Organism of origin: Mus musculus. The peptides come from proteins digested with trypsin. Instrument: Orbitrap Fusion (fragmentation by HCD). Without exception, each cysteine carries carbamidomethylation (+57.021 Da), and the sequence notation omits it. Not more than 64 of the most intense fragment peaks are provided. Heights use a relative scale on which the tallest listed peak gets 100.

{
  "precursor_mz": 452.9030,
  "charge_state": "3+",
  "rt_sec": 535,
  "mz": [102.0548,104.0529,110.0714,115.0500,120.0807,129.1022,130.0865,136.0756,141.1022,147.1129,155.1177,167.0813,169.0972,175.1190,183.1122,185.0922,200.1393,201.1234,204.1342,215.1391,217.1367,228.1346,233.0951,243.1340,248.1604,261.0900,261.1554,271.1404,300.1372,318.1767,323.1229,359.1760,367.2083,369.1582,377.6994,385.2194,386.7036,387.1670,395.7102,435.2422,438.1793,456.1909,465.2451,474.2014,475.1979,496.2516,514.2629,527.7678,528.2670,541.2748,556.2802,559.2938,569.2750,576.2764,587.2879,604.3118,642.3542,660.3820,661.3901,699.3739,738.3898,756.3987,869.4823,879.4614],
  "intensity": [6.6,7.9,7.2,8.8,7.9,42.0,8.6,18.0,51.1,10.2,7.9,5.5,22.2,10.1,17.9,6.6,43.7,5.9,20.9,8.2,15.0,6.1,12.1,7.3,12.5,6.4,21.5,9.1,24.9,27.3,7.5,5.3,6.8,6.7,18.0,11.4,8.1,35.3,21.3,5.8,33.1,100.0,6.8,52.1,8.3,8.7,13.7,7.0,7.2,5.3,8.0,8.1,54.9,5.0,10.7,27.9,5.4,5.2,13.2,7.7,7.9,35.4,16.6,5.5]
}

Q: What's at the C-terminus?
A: Lysine (K)

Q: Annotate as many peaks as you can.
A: 147.11 (y1 +K); 248.16 (y2 +T); 385.22 (y3 +H); 514.26 (y4 +E); 756.40 (y5 +K[GG]); 869.48 (y6 +I); 435.24 (y6²⁺); 228.13 (b2 +NL); 129.10 (y1-H2O); 130.09 (y1-NH3); 367.21 (y3-H2O); 496.25 (y4-H2O); 738.39 (y5-H2O); 556.28 (y8-H2O²⁺); 200.14 (a2); 102.05 (imm E); 104.05 (imm M); 110.07 (imm H)

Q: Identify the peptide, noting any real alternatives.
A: NLEMIK[GG]EHTK
Est. probability: 0.99

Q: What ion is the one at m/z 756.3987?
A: You are looking at y5 at m/z 756.3987, which corresponds to the last 5 residues (KEHTK), charge 1+.